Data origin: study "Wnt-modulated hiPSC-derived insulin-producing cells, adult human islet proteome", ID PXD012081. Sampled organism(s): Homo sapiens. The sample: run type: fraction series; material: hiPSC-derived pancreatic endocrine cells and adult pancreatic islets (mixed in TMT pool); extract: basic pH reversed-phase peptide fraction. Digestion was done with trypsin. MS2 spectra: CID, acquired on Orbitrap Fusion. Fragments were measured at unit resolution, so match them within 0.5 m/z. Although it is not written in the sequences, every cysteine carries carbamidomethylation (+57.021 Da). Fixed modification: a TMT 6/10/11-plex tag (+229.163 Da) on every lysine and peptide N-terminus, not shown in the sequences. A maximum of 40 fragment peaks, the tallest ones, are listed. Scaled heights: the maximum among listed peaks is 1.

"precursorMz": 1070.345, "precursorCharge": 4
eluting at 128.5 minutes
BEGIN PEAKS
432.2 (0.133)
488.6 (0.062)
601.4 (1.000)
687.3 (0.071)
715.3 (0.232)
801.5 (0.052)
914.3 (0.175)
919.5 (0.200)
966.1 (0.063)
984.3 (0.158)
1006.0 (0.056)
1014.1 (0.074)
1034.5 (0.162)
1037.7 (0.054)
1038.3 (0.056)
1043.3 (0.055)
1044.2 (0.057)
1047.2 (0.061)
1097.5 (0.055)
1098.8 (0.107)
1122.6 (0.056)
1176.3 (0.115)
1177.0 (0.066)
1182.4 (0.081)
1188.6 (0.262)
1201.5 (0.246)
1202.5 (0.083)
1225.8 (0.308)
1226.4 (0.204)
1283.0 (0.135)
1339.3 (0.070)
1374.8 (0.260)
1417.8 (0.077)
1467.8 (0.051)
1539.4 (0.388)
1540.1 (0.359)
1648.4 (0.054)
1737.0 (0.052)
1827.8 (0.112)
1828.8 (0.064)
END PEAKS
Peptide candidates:
  SDSPVPTAPTSGGPKPSTASAVPELATDPELEKK: probable, 90%
Modifications: only the fixed ones
Formula: C177[13C]16H317N41[15N]4O62
Calculated monoisotopic mass: 4277.3454 Da
Share of listed intensity explained: 80%
Backbone bonds with an ion: 13 of 33
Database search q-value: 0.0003
Protein: N(6)-adenosine-methyltransferase catalytic subunit METTL3 (METTL3, Q86U44)
Precursor neutral mass: 4277.351 Da
Annotated peaks:
| m/z | ion |
|---|---|
| 432.2 | b2 |
| 488.6 | y4++ |
| 601.4 | y6++ |
| 687.3 | a5 |
| 715.3 | b5 or y2-H2O |
| 801.5 | y10++ |
| 914.3 | y12++ |
| 919.5 | b15++ |
| 984.3 | b8 |
| 1043.3 | y15++ |
| 1097.5 | b19++ |
| 1098.8 | y26+++ |
| 1122.6 | y27+++ |
| 1176.3 | b21++ |
| 1182.4 | b10 |
| 1188.6 | y29+++ |
| 1201.5 | y6 |
| 1202.5 | y6 isotope |
| 1225.8 | b22++ |
| 1283.0 | y32+++ |
| 1339.3 | b24++ |
| 1417.8 | y8 |
| 1467.8 | y22-H2O++ |
| 1539.4 | b28++ |
| 1540.1 | y24-H2O++ or y24-NH3++ |
| 1648.4 | y26++ |
| 1827.8 | y12 |
| 1828.8 | y12 isotope |